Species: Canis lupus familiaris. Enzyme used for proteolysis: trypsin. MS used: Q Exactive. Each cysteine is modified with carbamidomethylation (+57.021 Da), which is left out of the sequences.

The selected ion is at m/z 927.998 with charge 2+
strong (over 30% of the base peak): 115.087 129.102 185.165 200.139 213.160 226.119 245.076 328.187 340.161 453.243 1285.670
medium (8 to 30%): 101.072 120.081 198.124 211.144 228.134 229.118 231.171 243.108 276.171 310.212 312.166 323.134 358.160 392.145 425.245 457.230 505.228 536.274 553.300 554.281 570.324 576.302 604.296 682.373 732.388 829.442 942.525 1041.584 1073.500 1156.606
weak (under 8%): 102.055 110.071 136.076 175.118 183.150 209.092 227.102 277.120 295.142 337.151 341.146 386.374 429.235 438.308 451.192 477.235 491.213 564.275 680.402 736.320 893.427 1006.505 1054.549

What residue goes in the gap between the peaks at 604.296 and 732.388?
Subtraction gives 128.092, which matches the residue mass of lysine (K) (128.095).

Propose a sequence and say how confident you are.
VLDEFKPLVDEPQNLV, 0.99

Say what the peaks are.
101.072 is immonium Q, 102.055 is immonium E, 120.081 is immonium F, 185.165 is a2, 213.160 is b2, 231.171 is y2, 310.212 is PLV internal, 328.187 is b3, 340.161 is PQN internal, 358.160 is LDE internal, 392.145 is DEF internal, 429.235 is a4, 438.308 is KPLV internal, 453.243 is PQNL internal, 457.230 is b4, 505.228 is LDEF internal, 553.300 is y5-NH3, 554.281 is PLVDE internal, 570.324 is y5, 576.302 is a5, 604.296 is b5, 732.388 is b6, 829.442 is b7, 942.525 is b8, 1041.584 is b9, 1156.606 is b10, 1285.670 is b11

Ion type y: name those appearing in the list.
y2 and y5.

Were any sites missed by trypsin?
It has none.